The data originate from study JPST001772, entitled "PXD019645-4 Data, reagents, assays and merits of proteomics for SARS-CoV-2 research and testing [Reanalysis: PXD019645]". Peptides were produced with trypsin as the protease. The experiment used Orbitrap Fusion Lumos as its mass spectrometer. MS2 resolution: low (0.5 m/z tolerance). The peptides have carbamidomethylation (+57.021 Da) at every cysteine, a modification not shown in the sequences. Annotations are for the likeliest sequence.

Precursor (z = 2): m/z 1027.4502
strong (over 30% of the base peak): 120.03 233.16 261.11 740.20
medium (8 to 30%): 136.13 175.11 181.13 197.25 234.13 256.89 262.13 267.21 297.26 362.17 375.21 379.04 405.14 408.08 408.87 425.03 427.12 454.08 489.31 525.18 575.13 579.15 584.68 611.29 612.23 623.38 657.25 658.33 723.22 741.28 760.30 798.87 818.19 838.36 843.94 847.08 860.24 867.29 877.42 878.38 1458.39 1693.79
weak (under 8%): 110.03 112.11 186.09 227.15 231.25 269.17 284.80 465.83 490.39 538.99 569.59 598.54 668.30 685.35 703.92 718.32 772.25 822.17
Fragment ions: y_1 = 175.11; y_4 = 611.29; y_5 = 740.20; y_6 = 877.42; y_12^2 = 847.08; b_2 = 261.11; b_3 = 362.17; y_5-17 = 723.22; y_6-17 = 860.24; a_2 = 233.16; H immonium = 110.03; F immonium = 120.03; Y immonium = 136.13; y_5 M+1 = 741.28
Proposed peptide: IFTPYFNYMHECFER [90%]
Elemental formula: C96H128N22O25S2
Calculated monoisotopic mass: 2052.8862 Da
Bond coverage: 6 of 14
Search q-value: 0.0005